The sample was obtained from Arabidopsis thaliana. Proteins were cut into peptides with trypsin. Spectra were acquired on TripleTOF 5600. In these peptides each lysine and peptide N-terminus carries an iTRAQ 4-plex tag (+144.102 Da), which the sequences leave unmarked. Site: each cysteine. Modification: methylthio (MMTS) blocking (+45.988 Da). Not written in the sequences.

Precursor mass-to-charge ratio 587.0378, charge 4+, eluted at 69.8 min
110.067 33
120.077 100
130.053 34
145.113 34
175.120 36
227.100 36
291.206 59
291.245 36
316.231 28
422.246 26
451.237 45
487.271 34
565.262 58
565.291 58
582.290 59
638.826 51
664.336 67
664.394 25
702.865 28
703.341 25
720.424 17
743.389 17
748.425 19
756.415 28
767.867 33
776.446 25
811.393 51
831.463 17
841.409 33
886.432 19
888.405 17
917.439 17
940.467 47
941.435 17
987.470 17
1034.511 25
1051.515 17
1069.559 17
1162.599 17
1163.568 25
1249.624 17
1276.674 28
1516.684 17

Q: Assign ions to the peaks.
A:
175.120: y1
451.237: y3
565.262: y4
664.336: y5
940.467: y7
776.446: b4
1034.511: b6
1163.568: b7
582.290: b7(2+)
1276.674: b8
638.826: b8(2+)
703.341: b9(2+)
767.867: b10(2+)
841.409: b11(2+)

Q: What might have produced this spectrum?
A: KTEEEEELEEFVNFER
Reliability: 0.99
Other possibilities: n/a

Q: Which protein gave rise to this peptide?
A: Suppressor of white apricot N-terminal domain-containing protein (C24_LOCUS20443, A0A5S9XZL2), residues 102 to 117; it is shared, with other genes numbering 6.